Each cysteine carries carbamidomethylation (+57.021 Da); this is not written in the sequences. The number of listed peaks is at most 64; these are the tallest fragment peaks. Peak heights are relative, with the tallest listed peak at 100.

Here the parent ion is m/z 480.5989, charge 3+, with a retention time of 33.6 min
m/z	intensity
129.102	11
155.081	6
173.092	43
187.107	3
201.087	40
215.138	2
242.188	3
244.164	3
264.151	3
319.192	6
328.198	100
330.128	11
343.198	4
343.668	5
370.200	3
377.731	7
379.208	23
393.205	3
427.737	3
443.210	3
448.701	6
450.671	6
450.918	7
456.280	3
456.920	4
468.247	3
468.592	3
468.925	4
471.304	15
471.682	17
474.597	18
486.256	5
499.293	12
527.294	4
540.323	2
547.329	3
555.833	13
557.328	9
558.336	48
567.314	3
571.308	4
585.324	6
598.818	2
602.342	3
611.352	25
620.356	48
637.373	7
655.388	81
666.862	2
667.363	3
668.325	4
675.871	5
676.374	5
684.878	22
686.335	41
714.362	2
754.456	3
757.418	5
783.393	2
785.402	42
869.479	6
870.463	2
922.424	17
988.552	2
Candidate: AEELKDVPSARPK (near certain, 99%)
Monoisotopic mass: 1438.7780 Da
Cleavages seen: 10 of 12
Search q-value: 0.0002
Taxon: Schizosaccharomyces pombe
Peak labels: 244.16 [y2] | 471.30 [y4] | 558.34 [y5] | 655.39 [y6] | 328.20 [y6++] | 754.46 [y7] | 377.73 [y7++] | 869.48 [y8] | 499.29 [y9++] | 555.83 [y10++] | 620.36 [y11++] | 684.88 [y12++] | 456.92 [y12+++] | 201.09 [b2] | 330.13 [b3] | 443.21 [b4] | 571.31 [b5] | 686.34 [b6] | 343.67 [b6++] | 785.40 [b7] | 393.21 [b7++] | 598.82 [b11++] | 129.10 [y1-H2O] | 540.32 [y5-H2O] | 637.37 [y6-H2O] | 319.19 [y6-H2O++] | 611.35 [y11-H2O++] | 675.87 [y12-H2O++] | 668.33 [b6-H2O] | 173.09 [a2] | 474.60 [p-H2O+++] | 242.19 [LK internal] | 343.20 [KDV internal] | 456.28 [LKDV internal] | 486.26 [ELKD internal] | 676.37 [y12-H2O++ isotope]

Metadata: Organism(s): Schizosaccharomyces pombe. Sample conditions: strain: h- cwf28-TAP::KanMX4; genotype: Cwf28 C-terminally TAP-tagged; material: tandem affinity purification eluate from cells; treatment: bait: Cwf28-TAP; medium: YE + 5S, 32 °C; extract: tandem affinity purification, tryptic digest. Cleavage enzyme: trypsin. MS instrument: LTQ Orbitrap Elite | fragmentation: HCD.